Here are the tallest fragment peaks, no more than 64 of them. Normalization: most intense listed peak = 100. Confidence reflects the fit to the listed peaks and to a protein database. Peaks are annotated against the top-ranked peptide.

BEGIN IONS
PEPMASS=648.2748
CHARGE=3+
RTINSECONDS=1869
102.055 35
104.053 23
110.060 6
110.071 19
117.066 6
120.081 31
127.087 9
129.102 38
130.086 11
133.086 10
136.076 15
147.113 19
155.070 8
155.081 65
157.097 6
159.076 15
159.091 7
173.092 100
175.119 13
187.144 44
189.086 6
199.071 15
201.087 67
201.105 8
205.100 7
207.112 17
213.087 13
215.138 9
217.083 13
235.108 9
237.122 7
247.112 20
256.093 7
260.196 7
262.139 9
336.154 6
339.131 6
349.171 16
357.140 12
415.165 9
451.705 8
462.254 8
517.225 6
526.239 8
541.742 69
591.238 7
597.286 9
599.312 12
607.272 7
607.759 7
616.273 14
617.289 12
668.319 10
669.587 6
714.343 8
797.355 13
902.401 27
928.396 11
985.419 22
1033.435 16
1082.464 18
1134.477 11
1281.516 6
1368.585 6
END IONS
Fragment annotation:
102.055  imm E
104.053  imm M
110.071  imm H
120.081  imm F
129.102  y1-18
130.086  y1-17
147.113  y1
173.092  a2
201.087  b2
262.139  y2
336.154  int. SFT
349.171  y3
451.705  y8^2
462.254  y4
517.225  y9^2
599.312  y5
714.343  y6
902.401  y8
1033.435  y9
1368.585  y12
Leading candidate: AETGSESFTMGMN[Deamidated]HLSDK
Probability correct: 99%
Also possible: none
Modified residues: deamidation on N13; Elemental formula: C79H123N21O32S2; Theoretical neutral mass: 1941.8084 Da; Error: -3.0 ppm; Backbone bonds with an ion: 10 of 17; Protein: Cystein proteinase inhibitor protein salarin (salarin, Q70SU8); Organism: Salmo salar; Measured neutral mass: 1941.803 Da; Residues whose order the peaks leave open: A1-E2, T3-E6, S7-T9, G11-M12

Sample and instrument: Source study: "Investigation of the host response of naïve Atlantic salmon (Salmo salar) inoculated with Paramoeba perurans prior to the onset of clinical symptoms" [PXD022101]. The sample was sourced from Salmo salar. The sample: material: blood serum. Protease: trypsin. Acquisition: HCD on Q Exactive.